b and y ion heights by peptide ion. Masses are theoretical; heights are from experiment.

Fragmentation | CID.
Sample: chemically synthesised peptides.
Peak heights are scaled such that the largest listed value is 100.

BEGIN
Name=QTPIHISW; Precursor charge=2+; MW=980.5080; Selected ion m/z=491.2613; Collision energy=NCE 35
Peak m/z         Abundance [%]    annotation
==================================================
205.097          100              y1
230.114          20               b2
292.129          50               y2
376.708          80               y6 2+
389.216          20               b7 2+
405.213          20               y3
542.272          20               y4
690.393          20               b6
752.409          70               y6
777.425          40               b7
END

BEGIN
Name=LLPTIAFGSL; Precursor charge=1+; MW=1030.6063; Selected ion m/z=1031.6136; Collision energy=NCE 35
Peak m/z         Abundance [%]    annotation
==================================================
423.224          1                y4
425.276          2                b4
494.261          4                y5
538.360          6                b5
607.345          9                y6
609.397          18               b6
756.465          30               b7
805.445          100              y8
813.487          11               b8
900.519          30               b9
918.529          3                y9
END

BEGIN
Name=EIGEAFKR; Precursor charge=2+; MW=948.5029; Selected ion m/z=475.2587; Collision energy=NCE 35
Peak m/z         Abundance [%]    annotation
==================================================
175.119          36               y1
243.134          11               b2
261.163          7                y4 2+
300.155          5                b3
303.214          22               y2
325.685          5                y5 2+
354.195          80               y6 2+
388.203          5                b7 2+
410.737          93               y7 2+
429.198          7                b4
450.282          31               y3
500.235          2                b5
521.319          53               y4
647.304          4                b6
650.362          9                y5
707.383          100              y6
775.398          14               b7
820.468          1                y7
END

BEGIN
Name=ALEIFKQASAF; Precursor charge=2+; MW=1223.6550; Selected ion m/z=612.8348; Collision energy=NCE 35
Peak m/z         Abundance [%]    annotation
==================================================
185.128          9                b2
237.123          21               y2
314.171          28               b3
324.155          22               y3
326.177          3                y6 2+
395.193          9                y4
399.711          12               y7 2+
415.742          3                b7 2+
427.255          31               b4
451.261          5                b8 2+
456.253          5                y8 2+
494.777          28               b9 2+
520.774          19               y9 2+
523.251          40               y5
530.295          47               b10 2+
574.324          59               b5
577.316          16               y10 2+
651.346          52               y6
702.419          14               b6
798.414          100              y7
830.477          14               b7
901.514          76               b8
911.499          41               y8
988.546          48               b9
1040.541         22               y9
1059.583         45               b10
END

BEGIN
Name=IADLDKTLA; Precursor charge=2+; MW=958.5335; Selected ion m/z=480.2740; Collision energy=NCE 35
Peak m/z         Abundance [%]    annotation
==================================================
185.128          30               b2
203.139          6                y2
216.644          3                y4 2+
300.155          22               b3
304.187          1                y3
379.208          3                b7 2+
388.213          2                y7 2+
413.239          24               b4
423.732          3                y8 2+
432.282          8                y4
435.750          74               b8 2+
528.266          13               b5
547.309          35               y5
656.361          7                b6
660.393          19               y6
757.409          31               b7
775.420          100              y7
846.457          20               y8
870.493          27               b8
END

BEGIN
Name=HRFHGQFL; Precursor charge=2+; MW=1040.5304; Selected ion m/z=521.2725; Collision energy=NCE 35
Peak m/z         Abundance [%]    annotation
==================================================
279.170          16               y2
289.651          1                b4 2+
294.167          12               b2
318.162          2                b5 2+
374.692          2                y6 2+
382.191          64               b6 2+
407.229          2                y3
441.236          5                b3
452.743          4                y7 2+
455.725          100              b7 2+
464.250          18               y4
578.295          32               b4
601.309          7                y5
635.316          7                b5
748.378          10               y6
763.375          14               b6
904.479          4                y7
END

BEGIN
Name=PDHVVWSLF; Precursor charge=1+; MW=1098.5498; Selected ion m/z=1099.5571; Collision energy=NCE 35
Peak m/z         Abundance [%]    annotation
==================================================
350.146          2                b3
449.214          7                b4
548.283          19               b5
734.362          36               b6
750.419          1                y6
821.394          33               b7
887.477          11               y7
934.478          100              b8
END